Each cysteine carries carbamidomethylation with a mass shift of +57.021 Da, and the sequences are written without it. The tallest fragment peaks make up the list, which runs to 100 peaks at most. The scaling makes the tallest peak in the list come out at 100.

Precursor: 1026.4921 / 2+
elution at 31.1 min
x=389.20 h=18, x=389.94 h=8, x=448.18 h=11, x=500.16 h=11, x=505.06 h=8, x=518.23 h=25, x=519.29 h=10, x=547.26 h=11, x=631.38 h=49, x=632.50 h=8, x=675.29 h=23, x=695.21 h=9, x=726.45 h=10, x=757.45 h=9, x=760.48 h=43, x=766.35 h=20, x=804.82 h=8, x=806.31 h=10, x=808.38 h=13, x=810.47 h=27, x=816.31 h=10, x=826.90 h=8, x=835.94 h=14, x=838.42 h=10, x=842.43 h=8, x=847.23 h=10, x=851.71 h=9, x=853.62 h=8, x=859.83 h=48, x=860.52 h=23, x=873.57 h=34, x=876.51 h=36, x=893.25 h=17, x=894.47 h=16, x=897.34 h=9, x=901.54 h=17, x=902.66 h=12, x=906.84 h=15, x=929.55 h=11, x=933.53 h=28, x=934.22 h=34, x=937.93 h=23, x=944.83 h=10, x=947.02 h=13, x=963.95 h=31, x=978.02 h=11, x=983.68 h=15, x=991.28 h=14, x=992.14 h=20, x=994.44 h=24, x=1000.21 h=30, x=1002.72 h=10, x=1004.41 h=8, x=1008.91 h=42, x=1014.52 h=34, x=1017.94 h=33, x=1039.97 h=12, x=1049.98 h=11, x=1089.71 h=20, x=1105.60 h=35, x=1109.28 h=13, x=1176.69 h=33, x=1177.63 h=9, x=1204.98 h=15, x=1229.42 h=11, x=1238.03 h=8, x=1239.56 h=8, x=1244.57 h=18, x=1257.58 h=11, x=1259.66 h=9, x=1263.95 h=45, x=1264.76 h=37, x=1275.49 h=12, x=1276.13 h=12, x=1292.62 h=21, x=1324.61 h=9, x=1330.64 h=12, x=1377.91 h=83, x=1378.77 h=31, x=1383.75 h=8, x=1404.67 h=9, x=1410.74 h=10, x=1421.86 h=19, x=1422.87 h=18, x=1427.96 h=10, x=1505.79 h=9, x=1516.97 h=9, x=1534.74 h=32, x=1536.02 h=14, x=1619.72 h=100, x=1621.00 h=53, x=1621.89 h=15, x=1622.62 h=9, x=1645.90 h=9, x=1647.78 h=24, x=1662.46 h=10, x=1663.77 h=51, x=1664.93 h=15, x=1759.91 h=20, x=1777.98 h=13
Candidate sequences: {"DAFVNQNSSSELELEIEK": "secure"}
Mods: none; Chemical formula: C87H138N22O35; Theoretical neutral mass: 2050.9695 Da; Matched intensity: 48%; Backbone bonds with an ion: 14 of 17; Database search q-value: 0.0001; Protein's organism: Eubacterium limosum; Measured neutral mass: 2050.970 Da
Annotation:
mz,ion
389.20,y3
518.23,y4
547.26,b5
631.38,y5
675.29,b6
760.48,y6
810.47,y14²⁺
859.83,y15²⁺
873.57,y7
876.51,b8
933.53,y16²⁺
1002.72,y8
1017.94,parent-H2O²⁺
1089.71,y9
1176.69,y10
1177.63,y10 M+1
1263.95,y11
1264.76,y11 M+1
1292.62,b12
1377.91,y12
1378.77,y12 M+1
1404.67,b13-NH3
1421.86,b13
1422.87,b13 M+1
1505.79,y13
1534.74,b14
1619.72,y14
1645.90,b15-H2O
1663.77,b15
1664.93,b15 M+1
1759.91,b16-NH3

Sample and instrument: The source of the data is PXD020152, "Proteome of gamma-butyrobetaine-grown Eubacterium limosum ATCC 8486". organism=Eubacterium limosum. Proteome of Eubacterium limosum grown on gamma-butyrobetaine to identify enzymes for its demethylation. Four biological replicate cultures were analyzed; comparison to lactate-grown cells comes from earlier datasets. Experimental condition: strain: ATCC 8486; genome: CP019962.1; material: cells; treatment: gamma-butyrobetaine as growth substrate; dose: 50 mM; medium: defined anaerobic low salt medium. Protein digestion was performed with trypsin. The data come from Orbitrap Fusion. The fragment scans are low resolution (about ±0.5 m/z).